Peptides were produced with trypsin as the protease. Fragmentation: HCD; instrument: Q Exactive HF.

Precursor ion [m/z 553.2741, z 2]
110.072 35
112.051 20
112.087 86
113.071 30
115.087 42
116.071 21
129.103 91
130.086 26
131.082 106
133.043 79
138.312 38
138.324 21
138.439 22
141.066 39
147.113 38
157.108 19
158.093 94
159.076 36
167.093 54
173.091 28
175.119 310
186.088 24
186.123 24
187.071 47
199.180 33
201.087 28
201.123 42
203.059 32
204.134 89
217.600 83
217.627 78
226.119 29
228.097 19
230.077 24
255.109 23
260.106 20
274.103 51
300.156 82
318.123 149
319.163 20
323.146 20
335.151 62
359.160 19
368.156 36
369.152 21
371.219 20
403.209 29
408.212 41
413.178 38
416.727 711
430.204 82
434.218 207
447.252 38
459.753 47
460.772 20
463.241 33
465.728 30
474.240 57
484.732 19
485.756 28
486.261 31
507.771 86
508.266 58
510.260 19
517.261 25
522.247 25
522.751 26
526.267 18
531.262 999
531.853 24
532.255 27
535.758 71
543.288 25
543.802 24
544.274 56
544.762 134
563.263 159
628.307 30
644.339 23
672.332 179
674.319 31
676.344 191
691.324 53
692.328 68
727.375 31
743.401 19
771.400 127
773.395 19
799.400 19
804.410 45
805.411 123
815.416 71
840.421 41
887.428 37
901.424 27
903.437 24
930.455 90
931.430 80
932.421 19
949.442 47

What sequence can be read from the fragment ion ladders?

A precursor at m/z 553.2741 with charge 2+ means a neutral mass of 1104.534 Da.

y ladder as read from the C-terminus, with water plus a proton (19.018) as the base:
y1 175.119: +156.101 = R
y2 335.151: +160.032 = C(+57.02)
y3 434.218: +99.067 = V
y4 563.263: +129.045 = E
y5 676.344: +113.081 = L/I
Remaining mass between the last y ion and MH+: 429.20 = an unassigned stretch

The b series is read from the N-terminus and starts from a proton (1.007):
b1 159.076: +158.069 = T with the terminal +57.02
b2 274.103: +115.027 = D
b3 430.204: +156.101 = R
b4 543.288: +113.084 = L/I
b5 672.332: +129.044 = E
b6 771.400: +99.068 = V
b7 931.430: +160.030 = C(+57.02)
Last b ion to whole peptide (MH+, less water): 156.10 = R

The matched peptide reads [Carbamidomethyl]-TDRLEVC[Carbamidomethyl]R and has a calculated mass of 1104.535 Da. The ladders do not distinguish L from I.

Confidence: strong, 85%
Assignments:
mz,ion
112.09,imm R-NH3
131.08,a1
133.04,imm C(cam)
157.11,y1-H2O
158.09,y1-NH3
159.08,b1
175.12,y1
260.11,int. VC[Carbamidomethyl]
274.10,b2
318.12,y2-NH3
335.15,y2
408.21,y6-NH3++
413.18,b3-NH3
416.73,y6++
430.20,b3
434.22,y3
465.73,y7-NH3++
474.24,y7++
526.27,b4-NH3
543.29,b4
544.27,p-H2O++
544.76,p-NH3++
563.26,y4
644.34,a5
672.33,b5
676.34,y5
743.40,a6
771.40,b6
815.42,y6-NH3
903.44,a7
931.43,b7